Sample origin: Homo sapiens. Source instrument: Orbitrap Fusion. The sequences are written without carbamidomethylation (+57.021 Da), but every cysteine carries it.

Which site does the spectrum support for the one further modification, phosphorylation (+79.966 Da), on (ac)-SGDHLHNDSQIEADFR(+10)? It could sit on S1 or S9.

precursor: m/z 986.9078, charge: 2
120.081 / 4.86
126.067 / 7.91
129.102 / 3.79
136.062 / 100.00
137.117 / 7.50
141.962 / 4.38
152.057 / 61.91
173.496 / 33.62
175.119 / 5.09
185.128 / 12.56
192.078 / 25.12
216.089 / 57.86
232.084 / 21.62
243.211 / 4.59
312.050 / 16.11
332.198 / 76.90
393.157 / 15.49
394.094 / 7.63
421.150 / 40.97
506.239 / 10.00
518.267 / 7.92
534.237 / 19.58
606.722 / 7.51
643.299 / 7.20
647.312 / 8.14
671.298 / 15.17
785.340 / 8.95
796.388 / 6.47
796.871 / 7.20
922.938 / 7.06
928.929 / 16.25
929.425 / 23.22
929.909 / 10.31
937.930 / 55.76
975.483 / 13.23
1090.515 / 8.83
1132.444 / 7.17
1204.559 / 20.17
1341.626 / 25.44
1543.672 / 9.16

The site turns out to be S1: (ac)-S(ph)GDHLHNDSQIEADFR(+10). S1, not S9, is consistent with y8 at 975.483, y10 at 1204.559 and y11 at 1341.626.

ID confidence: 0.99
Identified fragments: 120.08 -> immonium F, 185.13 -> y1, 332.20 -> y2, 421.15 -> b4-98, 518.27 -> y4, 534.24 -> b5-98, 647.31 -> y5, 671.30 -> y11^2, 785.34 -> b7-98, 796.39 -> y13^2, 937.93 -> precursor-98^2, 975.48 -> y8, 1090.52 -> y9, 1204.56 -> y10, 1341.63 -> y11, 1543.67 -> b14-98